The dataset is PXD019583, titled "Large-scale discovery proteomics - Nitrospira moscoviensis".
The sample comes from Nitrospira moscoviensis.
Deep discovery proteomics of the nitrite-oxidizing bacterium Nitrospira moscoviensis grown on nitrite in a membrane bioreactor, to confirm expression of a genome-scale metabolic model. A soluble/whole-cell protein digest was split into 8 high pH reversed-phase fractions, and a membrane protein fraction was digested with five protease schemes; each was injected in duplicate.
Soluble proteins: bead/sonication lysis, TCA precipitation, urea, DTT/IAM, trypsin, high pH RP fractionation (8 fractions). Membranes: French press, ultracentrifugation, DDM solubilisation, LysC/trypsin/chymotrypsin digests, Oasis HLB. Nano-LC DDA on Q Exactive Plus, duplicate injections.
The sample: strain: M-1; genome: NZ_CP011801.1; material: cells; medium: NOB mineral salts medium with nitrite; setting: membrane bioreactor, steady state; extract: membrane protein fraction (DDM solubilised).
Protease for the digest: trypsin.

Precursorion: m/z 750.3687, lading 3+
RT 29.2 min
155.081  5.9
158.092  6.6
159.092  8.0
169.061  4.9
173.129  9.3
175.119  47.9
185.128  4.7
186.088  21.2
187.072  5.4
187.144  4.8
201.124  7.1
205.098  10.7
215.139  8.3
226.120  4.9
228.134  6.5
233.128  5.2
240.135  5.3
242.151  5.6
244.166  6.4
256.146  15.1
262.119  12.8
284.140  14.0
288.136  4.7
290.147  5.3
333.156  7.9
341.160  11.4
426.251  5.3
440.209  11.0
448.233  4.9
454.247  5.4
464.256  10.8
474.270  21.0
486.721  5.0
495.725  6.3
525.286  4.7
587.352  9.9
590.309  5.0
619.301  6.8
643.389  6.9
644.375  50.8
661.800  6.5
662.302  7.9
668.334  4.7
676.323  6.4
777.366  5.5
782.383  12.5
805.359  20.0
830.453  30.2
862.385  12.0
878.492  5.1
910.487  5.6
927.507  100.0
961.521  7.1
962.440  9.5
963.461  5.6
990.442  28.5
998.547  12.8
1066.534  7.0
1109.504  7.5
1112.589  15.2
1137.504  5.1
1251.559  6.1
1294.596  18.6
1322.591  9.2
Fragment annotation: 175.119 -> y1, 290.147 -> y2, 474.270 -> y4, 587.352 -> y5, 644.375 -> y6, 830.453 -> y7, 927.507 -> y8, 464.256 -> y8^2, 998.547 -> y9, 1112.589 -> y10, 205.098 -> b2, 448.233 -> b4, 619.301 -> b6, 676.323 -> b7, 805.359 -> b8, 862.385 -> b9, 990.442 -> b10, 495.725 -> b10^2, 1137.504 -> b11, 1251.559 -> b12, 1322.591 -> b13, 661.800 -> b13^2, 158.092 -> y1-17, 910.487 -> y8-17, 486.721 -> b10-18^2, 777.366 -> a8, 1294.596 -> a13, 169.061 -> internal GE-18, 185.128 -> internal IA, 186.088 -> internal GQ, 187.072 -> internal GE, 242.151 -> internal GIA, 256.146 -> internal PW-28, 262.119 -> internal FN, 284.140 -> internal PW, 333.156 -> internal GQF, 341.160 -> internal PWG, 454.247 -> internal PWGI, 525.286 -> internal PWGIA, 159.092 -> W immonium, 662.302 -> b13^2 M+1
Best match: FGSRGNGEGQFNAPWGIAIDR
Assignment confidence: almost certain, 99%
Other candidates: n/a
Theoretical neutral mass: 2248.0774 Da | Precursor mass error: +3.1 ppm | Bond coverage: 16 of 20 | Protein: Putative NHL repeat protein (NITMOv2_1342, A0A0K2G9Z7) | Taxon: Nitrospira moscoviensis | Residues the ladder does not order: F1-G2, S3-R4, G5-N6, A18-I19